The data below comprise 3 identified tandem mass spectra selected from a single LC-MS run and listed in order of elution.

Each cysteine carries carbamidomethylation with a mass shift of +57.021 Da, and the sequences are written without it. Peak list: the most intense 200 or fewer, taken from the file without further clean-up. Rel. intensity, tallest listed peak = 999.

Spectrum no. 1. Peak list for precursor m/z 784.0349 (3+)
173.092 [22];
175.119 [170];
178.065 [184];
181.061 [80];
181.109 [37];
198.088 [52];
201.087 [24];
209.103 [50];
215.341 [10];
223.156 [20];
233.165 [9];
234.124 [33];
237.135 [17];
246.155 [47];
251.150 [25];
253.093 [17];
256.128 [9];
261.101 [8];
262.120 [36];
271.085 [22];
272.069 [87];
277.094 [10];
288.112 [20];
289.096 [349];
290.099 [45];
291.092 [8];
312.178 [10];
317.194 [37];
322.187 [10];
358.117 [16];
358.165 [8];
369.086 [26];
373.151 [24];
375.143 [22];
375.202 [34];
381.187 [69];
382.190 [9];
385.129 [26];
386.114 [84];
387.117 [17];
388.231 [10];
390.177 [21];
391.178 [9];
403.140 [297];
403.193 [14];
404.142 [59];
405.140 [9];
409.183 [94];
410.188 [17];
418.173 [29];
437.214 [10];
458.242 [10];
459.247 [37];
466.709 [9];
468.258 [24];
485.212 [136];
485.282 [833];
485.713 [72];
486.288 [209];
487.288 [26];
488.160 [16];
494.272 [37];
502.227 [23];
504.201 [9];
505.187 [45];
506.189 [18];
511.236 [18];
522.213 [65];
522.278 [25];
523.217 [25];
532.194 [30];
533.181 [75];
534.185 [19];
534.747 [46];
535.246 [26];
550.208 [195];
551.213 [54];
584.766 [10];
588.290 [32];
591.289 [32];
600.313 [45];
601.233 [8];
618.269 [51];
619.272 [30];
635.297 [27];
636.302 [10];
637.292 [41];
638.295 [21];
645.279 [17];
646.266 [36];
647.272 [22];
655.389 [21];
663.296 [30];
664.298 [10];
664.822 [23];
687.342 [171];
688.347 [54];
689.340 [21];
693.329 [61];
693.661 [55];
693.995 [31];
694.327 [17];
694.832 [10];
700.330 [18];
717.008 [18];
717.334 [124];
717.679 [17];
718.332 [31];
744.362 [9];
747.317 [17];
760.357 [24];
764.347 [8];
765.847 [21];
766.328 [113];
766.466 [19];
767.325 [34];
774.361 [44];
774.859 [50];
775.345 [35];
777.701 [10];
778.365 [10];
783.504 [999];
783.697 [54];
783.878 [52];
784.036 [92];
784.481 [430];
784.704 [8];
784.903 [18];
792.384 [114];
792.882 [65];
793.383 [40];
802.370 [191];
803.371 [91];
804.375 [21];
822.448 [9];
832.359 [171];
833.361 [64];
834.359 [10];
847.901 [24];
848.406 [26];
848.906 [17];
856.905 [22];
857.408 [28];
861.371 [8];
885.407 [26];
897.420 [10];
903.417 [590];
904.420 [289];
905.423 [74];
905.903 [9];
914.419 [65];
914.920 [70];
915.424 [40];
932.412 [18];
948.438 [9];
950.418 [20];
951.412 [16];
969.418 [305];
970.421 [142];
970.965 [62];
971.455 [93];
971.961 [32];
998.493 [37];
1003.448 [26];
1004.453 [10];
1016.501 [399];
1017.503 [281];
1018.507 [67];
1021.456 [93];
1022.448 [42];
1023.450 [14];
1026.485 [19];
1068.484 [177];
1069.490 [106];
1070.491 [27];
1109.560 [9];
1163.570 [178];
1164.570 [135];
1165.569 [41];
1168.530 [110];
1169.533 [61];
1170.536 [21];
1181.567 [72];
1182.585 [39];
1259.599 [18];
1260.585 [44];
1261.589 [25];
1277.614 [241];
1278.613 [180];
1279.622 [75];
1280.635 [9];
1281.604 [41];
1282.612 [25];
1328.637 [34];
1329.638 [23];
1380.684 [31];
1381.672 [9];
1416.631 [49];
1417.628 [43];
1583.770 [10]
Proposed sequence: AEAHLDEPSAFIVHDEEFHR selected as M+1
Reliability: confident, 99%
Modifications: none
Matched intensity: 31%
Precursor neutral mass: 2349.083 Da (M+1 peak)
Matched peaks: 173.092 (a2), 175.119 (y1), 201.087 (b2), 256.128 (internal PSA), 312.178 (y2), 322.187 (internal AHL), 381.187 (a4), 382.190 (a4 13C), 409.183 (b4), 410.188 (b4 13C), 437.214 (internal AHLD), 459.247 (y3), 466.709 (b9-18^2+), 485.212 (y7^2+), 485.713 (y7^2+ 13C), 502.227 (b10-18^2+), 511.236 (b10^2+), 534.747 (y8^2+), 535.246 (y8^2+ 13C), 584.766 (b11^2+), 588.290 (y4), 591.289 (y9^2+), 637.292 (b6), 638.295 (b6 13C), 664.822 (y10^2+), 693.329 (y17^3+), 693.661 (y17^3+ 13C), 693.995 (y17^3+ 13C2), 694.327 (y17^3+ 13C3), 717.008 (y18^3+), 717.334 (y5), 718.332 (y5 13C), 766.328 (b7), 767.325 (b7 13C), 777.701 (p-18^3+), 783.697 (p^3+), 784.036 (p^3+ 13C), 792.384 (y13^2+), 792.882 (y13^2+ 13C), 793.383 (y13^2+ 13C2), 832.359 (y6), 833.361 (y6 13C), 834.359 (y6 13C2), 847.901 (y14-18^2+), 848.406 (y14-18^2+ 13C), 848.906 (y14-18^2+ 13C2), 856.905 (y14^2+), 857.408 (y14^2+ 13C), 905.903 (y15-17^2+), 914.419 (y15^2+), 914.920 (y15^2+ 13C), 915.424 (y15^2+ 13C2), 932.412 (b9-18), 950.418 (b9), 969.418 (y7), 970.421 (y7 13C), 970.965 (y16^2+), 1003.448 (b10-18), 1004.453 (b10-18 13C), 1021.456 (b10), 1068.484 (y8), 1069.490 (y8 13C), 1070.491 (y8 13C2), 1163.570 (y9-18), 1164.570 (y9-18 13C), 1165.569 (y9-18 13C2), 1168.530 (b11), 1169.533 (b11 13C), 1170.536 (b11 13C2), 1181.567 (y9), 1281.604 (b12), 1282.612 (b12 13C), 1328.637 (y10), 1329.638 (y10 13C), 1380.684 (b13), 1583.770 (y13)

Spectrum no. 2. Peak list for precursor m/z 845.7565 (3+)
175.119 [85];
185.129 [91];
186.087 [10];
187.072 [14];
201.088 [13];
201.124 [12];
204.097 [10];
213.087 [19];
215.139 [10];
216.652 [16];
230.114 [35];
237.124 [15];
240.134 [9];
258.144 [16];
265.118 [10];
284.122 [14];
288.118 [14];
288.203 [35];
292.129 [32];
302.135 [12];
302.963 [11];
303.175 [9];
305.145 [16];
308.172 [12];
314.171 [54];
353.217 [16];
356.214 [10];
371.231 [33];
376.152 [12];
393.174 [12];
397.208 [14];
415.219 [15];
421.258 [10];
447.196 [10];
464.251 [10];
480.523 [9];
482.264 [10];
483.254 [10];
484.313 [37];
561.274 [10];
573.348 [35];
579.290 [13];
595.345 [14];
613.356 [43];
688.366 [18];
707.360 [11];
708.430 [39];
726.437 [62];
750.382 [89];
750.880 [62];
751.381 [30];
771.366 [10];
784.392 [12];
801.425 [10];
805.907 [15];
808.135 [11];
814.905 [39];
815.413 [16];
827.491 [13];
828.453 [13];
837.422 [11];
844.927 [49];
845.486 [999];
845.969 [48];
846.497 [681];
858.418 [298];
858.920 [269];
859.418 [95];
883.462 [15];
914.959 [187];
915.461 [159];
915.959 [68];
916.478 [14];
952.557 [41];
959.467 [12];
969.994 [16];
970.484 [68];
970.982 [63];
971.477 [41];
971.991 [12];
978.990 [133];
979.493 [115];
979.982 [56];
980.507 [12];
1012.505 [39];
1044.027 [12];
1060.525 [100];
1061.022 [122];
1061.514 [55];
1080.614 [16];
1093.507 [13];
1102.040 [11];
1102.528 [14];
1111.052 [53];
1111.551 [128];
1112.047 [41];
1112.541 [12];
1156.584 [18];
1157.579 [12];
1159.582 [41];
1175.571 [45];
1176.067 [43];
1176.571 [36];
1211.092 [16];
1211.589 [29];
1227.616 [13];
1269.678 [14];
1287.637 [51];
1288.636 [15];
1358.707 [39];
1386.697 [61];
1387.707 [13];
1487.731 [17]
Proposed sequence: LAETYQISEGAQVQVNDDRELR selected as M+1
Reliability: confident, 99%
Modifications: none
Matched intensity: 50%
Precursor neutral mass: 2534.248 Da (M+1 peak)
Matched peaks: 175.119 (y1), 185.129 (b2), 187.072 (internal EG), 201.088 (internal AE), 201.124 (internal IS), 237.124 (internal TY-28), 265.118 (internal TY), 284.122 (internal AET-18), 288.203 (y2), 292.129 (internal YQ), 302.135 (internal AET), 314.171 (b3), 393.174 (internal TYQ), 397.208 (b4-18), 415.219 (b4), 573.348 (y4), 750.382 (y13^2+), 750.880 (y13^2+ 13C), 751.381 (y13^2+ 13C2), 814.905 (y14^2+), 815.413 (y14^2+ 13C), 858.418 (y15^2+), 858.920 (y15^2+ 13C), 859.418 (y15^2+ 13C2), 914.959 (y16^2+), 915.461 (y16^2+ 13C), 915.959 (y16^2+ 13C2), 969.994 (y17-18^2+), 970.484 (y17-17^2+), 970.982 (y17-17^2+ 13C), 971.477 (y17-17^2+ 13C2), 978.990 (y17^2+), 979.493 (y17^2+ 13C), 1060.525 (y18^2+), 1061.022 (y18^2+ 13C), 1061.514 (y18^2+ 13C2), 1102.040 (y19-18^2+), 1102.528 (y19-17^2+), 1111.052 (y19^2+), 1111.551 (y19^2+ 13C), 1112.047 (y19^2+ 13C2), 1112.541 (y19^2+ 13C3), 1175.571 (y20^2+), 1176.067 (y20^2+ 13C), 1176.571 (y20^2+ 13C2), 1211.092 (y21^2+), 1211.589 (y21^2+ 13C)

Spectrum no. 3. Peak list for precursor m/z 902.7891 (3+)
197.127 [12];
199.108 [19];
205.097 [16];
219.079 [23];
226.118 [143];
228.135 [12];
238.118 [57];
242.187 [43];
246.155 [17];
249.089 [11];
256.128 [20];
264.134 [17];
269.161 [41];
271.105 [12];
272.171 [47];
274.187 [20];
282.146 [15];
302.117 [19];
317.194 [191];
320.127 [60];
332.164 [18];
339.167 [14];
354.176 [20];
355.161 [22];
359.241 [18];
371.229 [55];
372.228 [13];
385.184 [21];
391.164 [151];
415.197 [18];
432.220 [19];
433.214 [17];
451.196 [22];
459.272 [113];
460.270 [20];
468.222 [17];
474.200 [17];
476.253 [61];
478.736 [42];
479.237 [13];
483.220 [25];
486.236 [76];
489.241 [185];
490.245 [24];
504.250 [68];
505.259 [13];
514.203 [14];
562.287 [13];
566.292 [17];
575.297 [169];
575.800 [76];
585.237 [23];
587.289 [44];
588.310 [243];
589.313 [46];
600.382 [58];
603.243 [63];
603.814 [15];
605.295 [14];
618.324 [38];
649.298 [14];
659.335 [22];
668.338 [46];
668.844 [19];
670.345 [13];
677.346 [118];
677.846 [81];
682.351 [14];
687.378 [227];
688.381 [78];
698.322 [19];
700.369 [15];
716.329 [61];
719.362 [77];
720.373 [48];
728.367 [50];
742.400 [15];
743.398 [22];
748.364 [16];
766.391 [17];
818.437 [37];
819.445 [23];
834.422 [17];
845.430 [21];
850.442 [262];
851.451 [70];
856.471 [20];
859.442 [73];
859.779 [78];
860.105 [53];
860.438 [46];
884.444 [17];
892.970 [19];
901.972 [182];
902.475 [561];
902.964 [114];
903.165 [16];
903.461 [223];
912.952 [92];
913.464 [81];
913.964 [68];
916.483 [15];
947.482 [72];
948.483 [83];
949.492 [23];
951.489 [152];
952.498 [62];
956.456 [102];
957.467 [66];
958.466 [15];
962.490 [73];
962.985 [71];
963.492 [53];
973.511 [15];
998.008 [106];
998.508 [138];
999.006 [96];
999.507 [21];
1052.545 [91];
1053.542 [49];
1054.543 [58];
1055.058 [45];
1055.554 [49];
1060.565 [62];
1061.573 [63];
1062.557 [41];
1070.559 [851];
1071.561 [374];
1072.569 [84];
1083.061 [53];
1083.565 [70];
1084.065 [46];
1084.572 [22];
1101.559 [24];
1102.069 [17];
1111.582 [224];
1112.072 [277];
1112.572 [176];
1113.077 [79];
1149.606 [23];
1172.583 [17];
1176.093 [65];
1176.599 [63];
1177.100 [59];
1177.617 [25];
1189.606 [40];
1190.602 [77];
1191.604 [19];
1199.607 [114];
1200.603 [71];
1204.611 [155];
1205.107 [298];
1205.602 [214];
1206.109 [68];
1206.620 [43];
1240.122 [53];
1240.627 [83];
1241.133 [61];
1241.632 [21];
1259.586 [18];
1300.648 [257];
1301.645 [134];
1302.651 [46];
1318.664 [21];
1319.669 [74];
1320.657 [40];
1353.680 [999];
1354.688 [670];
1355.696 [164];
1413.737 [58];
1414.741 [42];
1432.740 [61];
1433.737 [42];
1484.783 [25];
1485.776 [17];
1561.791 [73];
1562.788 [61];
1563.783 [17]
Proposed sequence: AGPAGEGGLAVGGRPVVSSEPMGPDGAVGR selected as M+2
Reliability: probable, 90%
Modifications: none
Matched intensity: 21%
Precursor neutral mass: 2705.345 Da (M+2 peak)
Matched peaks: 226.118 (b3), 354.176 (b5), 459.272 (y5), 478.736 (y10^2+), 479.237 (y10^2+ 13C), 483.220 (b6), 728.367 (y8), 884.444 (y18^2+), 912.952 (y19^2+), 956.456 (y10), 957.467 (y10 13C), 958.466 (y10 13C2), 962.490 (y20^2+), 962.985 (y20^2+ 13C), 963.492 (y20^2+ 13C2), 998.008 (y21^2+), 998.508 (y21^2+ 13C), 999.006 (y21^2+ 13C2), 999.507 (y21^2+ 13C3), 1054.543 (y22^2+), 1083.061 (y23^2+), 1083.565 (y23^2+ 13C), 1084.065 (y23^2+ 13C2), 1084.572 (y23^2+ 13C3), 1111.582 (y24^2+), 1176.093 (y25^2+), 1176.599 (y25^2+ 13C), 1177.100 (y25^2+ 13C2), 1204.611 (y26^2+), 1205.107 (y26^2+ 13C), 1205.602 (y26^2+ 13C2), 1206.109 (y26^2+ 13C3), 1240.122 (y27^2+), 1240.627 (y27^2+ 13C), 1241.133 (y27^2+ 13C2), 1241.632 (y27^2+ 13C3), 1259.586 (y13)

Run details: Sample: Frankia alni ACN14a. Sample conditions: strain: ACN14a. The sample was digested using trypsin. The mass spectrometer used for acquisition was Q Exactive.